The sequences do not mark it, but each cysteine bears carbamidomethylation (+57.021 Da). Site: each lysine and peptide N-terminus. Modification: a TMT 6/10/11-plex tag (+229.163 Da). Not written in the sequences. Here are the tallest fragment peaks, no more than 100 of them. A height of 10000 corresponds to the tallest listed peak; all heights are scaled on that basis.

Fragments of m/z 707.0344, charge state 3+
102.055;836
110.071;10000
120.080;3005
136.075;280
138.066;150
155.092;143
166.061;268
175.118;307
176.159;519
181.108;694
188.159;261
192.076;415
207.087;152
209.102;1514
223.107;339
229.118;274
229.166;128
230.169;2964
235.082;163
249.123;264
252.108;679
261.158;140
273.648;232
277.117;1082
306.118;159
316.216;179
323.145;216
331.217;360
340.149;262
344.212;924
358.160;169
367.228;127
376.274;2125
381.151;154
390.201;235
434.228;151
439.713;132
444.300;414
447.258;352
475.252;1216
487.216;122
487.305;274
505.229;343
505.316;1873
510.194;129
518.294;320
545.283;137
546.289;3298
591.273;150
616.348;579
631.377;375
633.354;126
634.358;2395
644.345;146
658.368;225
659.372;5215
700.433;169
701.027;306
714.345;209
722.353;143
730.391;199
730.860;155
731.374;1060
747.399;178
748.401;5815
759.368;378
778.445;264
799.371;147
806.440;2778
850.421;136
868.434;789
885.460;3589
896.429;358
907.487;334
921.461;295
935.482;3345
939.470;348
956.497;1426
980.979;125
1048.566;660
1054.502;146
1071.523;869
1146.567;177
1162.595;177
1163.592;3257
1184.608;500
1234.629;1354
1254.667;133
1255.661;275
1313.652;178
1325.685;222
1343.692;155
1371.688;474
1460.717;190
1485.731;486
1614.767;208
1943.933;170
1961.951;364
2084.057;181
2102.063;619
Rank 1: NMAIFELDAHNEEK
Match probability: 0.99
Fragment assignments:
mz,ion
376.27,y1
505.32,y2
634.36,y3
748.40,y4
885.46,y5
956.50,y6
1071.52,y7
1184.61,y8
1313.65,y9
1460.72,y10
730.86,y10++
344.21,b1
475.25,b2
546.29,b3
659.37,b4
806.44,b5
935.48,b6
1048.57,b7
1163.59,b8
1234.63,b9
1371.69,b10
1485.73,b11
1614.77,b12
487.31,y2-H2O
616.35,y3-H2O
730.39,y4-H2O
731.37,y4-NH3
868.43,y5-NH3
434.23,y5-H2O++
939.47,y6-NH3
1054.50,y7-NH3
722.35,y10-NH3++
1146.57,b8-NH3
799.37,b12-NH3++
316.22,a1
447.26,a2
518.29,a3
631.38,a4
778.45,a5
907.49,a6
1343.69,a10
701.03,p-H2O+++
181.11,AH-CO internal
209.10,AH internal
229.12,LD internal
249.12,FE-CO internal
252.11,HN internal
261.16,IF internal
277.12,FE internal
323.15,AHN internal
340.15,ELD-H2O internal
358.16,ELD internal
381.15,HNE internal
390.20,IFE internal
505.23,FELD internal
510.19,HNEE internal
102.06,immonium E
110.07,immonium H
120.08,immonium F
230.17,cleaved tag

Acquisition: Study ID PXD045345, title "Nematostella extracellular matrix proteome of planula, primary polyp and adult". The analysed material came from Nematostella vectensis. Sample conditions: material: decellularized mesoglea (extracellular matrix). Enzymatic digestion was performed using trypsin. Spectra were acquired on Q Exactive.